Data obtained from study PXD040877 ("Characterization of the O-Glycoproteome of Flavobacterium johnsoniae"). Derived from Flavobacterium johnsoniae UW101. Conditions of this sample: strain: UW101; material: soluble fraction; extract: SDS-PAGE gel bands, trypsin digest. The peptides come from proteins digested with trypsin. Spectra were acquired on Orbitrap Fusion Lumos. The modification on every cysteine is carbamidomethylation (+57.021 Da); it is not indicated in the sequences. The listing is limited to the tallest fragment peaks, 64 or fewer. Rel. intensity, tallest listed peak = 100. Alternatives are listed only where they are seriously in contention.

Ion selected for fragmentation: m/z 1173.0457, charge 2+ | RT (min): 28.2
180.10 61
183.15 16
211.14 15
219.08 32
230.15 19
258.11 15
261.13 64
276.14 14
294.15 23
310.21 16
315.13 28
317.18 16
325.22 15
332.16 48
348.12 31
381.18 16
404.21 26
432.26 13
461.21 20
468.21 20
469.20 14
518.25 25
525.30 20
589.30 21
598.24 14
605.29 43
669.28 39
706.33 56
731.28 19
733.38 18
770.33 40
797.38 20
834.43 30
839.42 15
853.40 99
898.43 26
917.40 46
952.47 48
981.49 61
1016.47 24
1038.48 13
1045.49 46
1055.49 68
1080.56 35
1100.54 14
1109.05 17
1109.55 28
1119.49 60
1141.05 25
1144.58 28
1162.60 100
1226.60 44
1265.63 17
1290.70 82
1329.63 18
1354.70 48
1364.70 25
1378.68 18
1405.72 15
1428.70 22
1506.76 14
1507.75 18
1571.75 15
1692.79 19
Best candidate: IM(ox)AEGQETDPIVFTSNSSM(ox)KK (90%)
PTMs: oxidation on M2 and oxidation on M19; Theoretical neutral mass: 2344.0927 Da; Explained intensity: 29%; Bond coverage: 7 of 20; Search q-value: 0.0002; Protein match: T9SS C-terminal target domain-containing protein (Fjoh_3194, A5FF07); Location: 108-128; Species: Flavobacterium johnsoniae; Neutral mass: 2344.077 Da; Residues whose order the peaks leave open: I1-M2, G5-D9, P10-V12, S15-K21
Peak assignments:
180.10 61 n/a
183.15 16 n/a
211.14 15 n/a
219.08 32 n/a
230.15 19 n/a
258.11 15 n/a
261.13 64 b2
276.14 14 n/a
294.15 23 n/a
310.21 16 n/a
315.13 28 n/a
317.18 16 n/a
325.22 15 n/a
332.16 48 b3
348.12 31 n/a
381.18 16 n/a
404.21 26 n/a
432.26 13 n/a
461.21 20 b4
468.21 20 n/a
469.20 14 n/a
518.25 25 n/a
525.30 20 n/a
589.30 21 n/a
598.24 14 n/a
605.29 43 n/a
669.28 39 n/a
706.33 56 n/a
731.28 19 n/a
733.38 18 y7-CH4SO
770.33 40 n/a
797.38 20 y7
834.43 30 y8-CH4SO
839.42 15 n/a
853.40 99 n/a
898.43 26 y8
917.40 46 n/a
952.47 48 n/a
981.49 61 y9-CH4SO
1016.47 24 n/a
1038.48 13 n/a
1045.49 46 y9
1055.49 68 n/a
1080.56 35 y10-CH4SO
1100.54 14 n/a
1109.05 17 n/a
1109.55 28 n/a
1119.49 60 n/a
1141.05 25 precursor-CH4SO++
1144.58 28 n/a
1162.60 100 n/a
1226.60 44 n/a
1265.63 17 n/a
1290.70 82 y12-CH4SO
1329.63 18 n/a
1354.70 48 y12
1364.70 25 n/a
1378.68 18 n/a
1405.72 15 y13-CH4SO
1428.70 22 n/a
1506.76 14 y14-CH4SO
1507.75 18 n/a
1571.75 15 b15-CH4SO
1692.79 19 n/a